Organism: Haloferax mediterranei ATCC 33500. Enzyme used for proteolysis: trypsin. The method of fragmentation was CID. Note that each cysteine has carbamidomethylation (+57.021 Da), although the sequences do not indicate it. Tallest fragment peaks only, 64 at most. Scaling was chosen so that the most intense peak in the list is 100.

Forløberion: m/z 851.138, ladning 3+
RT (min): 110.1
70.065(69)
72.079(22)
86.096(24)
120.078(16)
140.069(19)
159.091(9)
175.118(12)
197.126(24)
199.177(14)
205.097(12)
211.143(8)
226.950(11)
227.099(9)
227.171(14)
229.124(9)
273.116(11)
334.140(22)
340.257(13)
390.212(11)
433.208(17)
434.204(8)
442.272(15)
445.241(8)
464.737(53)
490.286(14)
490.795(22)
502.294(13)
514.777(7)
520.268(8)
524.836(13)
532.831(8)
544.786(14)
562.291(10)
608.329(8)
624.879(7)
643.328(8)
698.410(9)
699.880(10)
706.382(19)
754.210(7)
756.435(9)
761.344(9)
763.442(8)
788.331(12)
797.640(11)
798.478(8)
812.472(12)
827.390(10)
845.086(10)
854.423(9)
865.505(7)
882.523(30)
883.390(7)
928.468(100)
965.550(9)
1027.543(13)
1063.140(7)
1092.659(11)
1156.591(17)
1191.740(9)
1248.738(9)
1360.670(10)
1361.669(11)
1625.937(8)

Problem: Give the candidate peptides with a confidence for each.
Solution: IIIKN(+0.98)GLEPLVGFEVPVDDLVDR
Probability correct: 0.95

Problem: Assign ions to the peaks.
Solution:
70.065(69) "immonium P"
72.079(22) "immonium V"
86.096(24) "immonium L/I"
120.078(16) "immonium F"
140.069(19) "?"
159.091(9) "?"
175.118(12) "y1"
197.126(24) "internal VP"
199.177(14) "a2"
205.097(12) "internal GF"
211.143(8) "internal PL"
226.950(11) "?"
227.099(9) "internal EP"
227.171(14) "b2"
229.124(9) "?"
273.116(11) "y2-NH3"
334.140(22) "internal GFE"
340.257(13) "b3"
390.212(11) "?"
433.208(17) "internal VGFE"
434.204(8) "?"
442.272(15) "?"
445.241(8) "?"
464.737(53) "y8++"
490.286(14) "b9++"
490.795(22) "?"
502.294(13) "y4"
514.777(7) "?"
520.268(8) "?"
524.836(13) "?"
532.831(8) "?"
544.786(14) "?"
562.291(10) "?"
608.329(8) "?"
624.879(7) "b12++"
643.328(8) "y11-H2O++"
698.410(9) "b13++"
699.880(10) "?"
706.382(19) "?"
754.210(7) "?"
756.435(9) "?"
761.344(9) "?"
763.442(8) "?"
788.331(12) "?"
797.640(11) "?"
798.478(8) "?"
812.472(12) "b15++"
827.390(10) "?"
845.086(10) "?"
854.423(9) "?"
865.505(7) "b8-NH3"
882.523(30) "b8"
883.390(7) "?"
928.468(100) "y8"
965.550(9) "?"
1027.543(13) "y9"
1063.140(7) "?"
1092.659(11) "b10"
1156.591(17) "y10"
1191.740(9) "b11"
1248.738(9) "b12"
1360.670(10) "y12"
1361.669(11) "y12 M+1"
1625.937(8) "?"

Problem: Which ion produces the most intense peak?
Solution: The ion observed at m/z 928.468 is y8. It represents the last 8 residues (PVDDLVDR), charge 1+.

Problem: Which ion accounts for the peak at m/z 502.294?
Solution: The peak at m/z 502.294 comes from y4, that is, the last 4 residues (LVDR), charge 1+.

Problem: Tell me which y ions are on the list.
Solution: y1, y4, y8, y9, y10 and y12.

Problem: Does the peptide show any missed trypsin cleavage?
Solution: 1: after K4.